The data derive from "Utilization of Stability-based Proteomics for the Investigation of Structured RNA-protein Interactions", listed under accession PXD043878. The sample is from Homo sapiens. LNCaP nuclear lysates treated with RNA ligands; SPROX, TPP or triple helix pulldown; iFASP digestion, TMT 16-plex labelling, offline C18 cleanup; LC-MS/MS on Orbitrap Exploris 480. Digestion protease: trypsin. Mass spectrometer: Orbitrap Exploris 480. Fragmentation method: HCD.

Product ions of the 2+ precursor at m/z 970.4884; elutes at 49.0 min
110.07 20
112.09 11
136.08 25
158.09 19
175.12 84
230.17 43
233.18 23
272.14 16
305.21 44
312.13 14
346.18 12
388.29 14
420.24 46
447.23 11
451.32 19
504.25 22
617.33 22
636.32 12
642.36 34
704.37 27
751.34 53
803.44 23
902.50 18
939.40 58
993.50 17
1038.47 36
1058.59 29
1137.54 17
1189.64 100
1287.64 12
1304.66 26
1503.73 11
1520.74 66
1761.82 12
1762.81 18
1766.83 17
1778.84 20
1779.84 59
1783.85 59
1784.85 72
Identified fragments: {"y1 +R": 175.12, "y3 +GN": 346.18, "y4 +T": 447.23, "y5 +G": 504.25, "y6 +L": 617.33, "y7 +S": 704.37, "y8 +V": 803.44, "y9 +V": 902.50, "y11 +GV": 1058.59, "y12 +M": 1189.64, "y13 +D": 1304.66, "y15 +SE": 1520.74, "b1 +[TMTpro]-D": 420.24, "b3 +SE": 636.32, "b4 +D": 751.34, "b6 +MG": 939.40, "b7 +V": 1038.47, "b8 +V": 1137.54, "y1-NH3": 158.09, "y2-NH3": 272.14, "y13-NH3": 1287.64, "Imm-R-NH3": 112.09, "tag ion": 305.21}
Suggested sequence: [TMTpro]-DSEDMGVVVSLGTGNR
Confidence: 0.99
PTMs: a TMTpro tag on the N-terminus
Molecular formula: C73[13C]7H135N21[15N]2O30S
Monoisotopic mass: 1938.9641 Da
Mass error: -1.0 ppm
Intensity explained: 62%
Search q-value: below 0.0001
Neutral mass: 1938.962 Da